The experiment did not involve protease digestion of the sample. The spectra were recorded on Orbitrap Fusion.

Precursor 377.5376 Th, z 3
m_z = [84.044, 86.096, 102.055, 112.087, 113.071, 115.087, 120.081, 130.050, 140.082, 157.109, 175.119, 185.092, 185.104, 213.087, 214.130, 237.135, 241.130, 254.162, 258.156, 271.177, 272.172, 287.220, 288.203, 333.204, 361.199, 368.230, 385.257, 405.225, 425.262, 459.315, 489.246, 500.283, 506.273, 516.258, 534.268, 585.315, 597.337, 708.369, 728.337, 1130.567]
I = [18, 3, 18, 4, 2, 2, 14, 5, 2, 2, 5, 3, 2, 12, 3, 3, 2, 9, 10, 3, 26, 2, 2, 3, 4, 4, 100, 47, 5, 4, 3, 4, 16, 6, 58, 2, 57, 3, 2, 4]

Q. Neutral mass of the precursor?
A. Neutral mass = 3 × (m/z − 1.00728) = 1129.591 Da.

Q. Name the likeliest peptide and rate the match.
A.
1. RTFEPDPRL, 0.99

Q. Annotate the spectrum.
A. E-H2O immonium (84.044); L/I immonium (86.096); E immonium (102.055); R-NH3 immonium (112.087); F immonium (120.081); PD-CO internal (185.092); PD internal (213.087); b2-NH3 (241.130); PR internal (254.162); b2 (258.156); y2-NH3 (271.177); y2 (288.203); y3-NH3 (368.230); y3 (385.257); b3 (405.225); y4 (500.283); a4 (506.273); b4-H2O (516.258); b4 (534.268); y5 (597.337); y6-H2O (708.369); b6-H2O (728.337)

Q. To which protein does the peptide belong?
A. Mitogen-activated protein kinase kinase kinase 6 (MAP3K6, O95382), residues 885 to 893.

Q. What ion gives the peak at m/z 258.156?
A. m/z 258.156 is labelled b2, which refers to the first 2 residues (RT), charge 1+.